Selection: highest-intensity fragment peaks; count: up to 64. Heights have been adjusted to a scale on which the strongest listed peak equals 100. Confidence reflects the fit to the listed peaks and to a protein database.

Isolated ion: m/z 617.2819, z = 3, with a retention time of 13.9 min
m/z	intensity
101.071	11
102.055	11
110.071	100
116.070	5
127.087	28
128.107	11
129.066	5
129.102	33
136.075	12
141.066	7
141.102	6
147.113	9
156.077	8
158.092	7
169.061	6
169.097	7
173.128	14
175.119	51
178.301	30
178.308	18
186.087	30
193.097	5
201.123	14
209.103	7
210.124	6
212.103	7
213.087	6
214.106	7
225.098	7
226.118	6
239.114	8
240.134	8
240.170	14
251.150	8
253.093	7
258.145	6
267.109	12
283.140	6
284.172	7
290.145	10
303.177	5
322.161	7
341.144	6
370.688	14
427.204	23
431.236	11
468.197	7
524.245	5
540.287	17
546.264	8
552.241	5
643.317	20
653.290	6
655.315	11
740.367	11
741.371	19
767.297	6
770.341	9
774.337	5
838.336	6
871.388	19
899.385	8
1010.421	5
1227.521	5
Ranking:
1) VTGVHEEAQEDDIHDR | confident, 99%
Chemical formula: C75H116N24O31 | Calculated mass: 1848.8238 Da | Matched intensity: 40% | Bonds covered: 10 of 15 | Protein: RNA-binding protein 8A (O3P69_002093, A0AAW0V6V1) | Species: Scylla paramamosain | Neutral mass: 1848.824 Da
Ion assignments: 175.119 [y1 +R], 290.145 [y2 +D], 427.204 [y3 +H], 214.106 [y3²⁺], 540.287 [y4 +I], 655.315 [y5 +D], 770.341 [y6 +D], 899.385 [y7 +E], 1227.521 [y10 +EAQ], 201.123 [b2 +VT], 258.145 [b3 +G], 158.092 [y1-NH3], 1010.421 [y8-NH3], 240.134 [b3-H2O], 173.128 [a2], 101.071 [immonium Q], 102.055 [immonium E], 110.071 [immonium H]

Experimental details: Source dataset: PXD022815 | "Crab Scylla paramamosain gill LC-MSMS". Taxon: Scylla paramamosain. For digestion, trypsin was used. Setup: Orbitrap Fusion Lumos, HCD.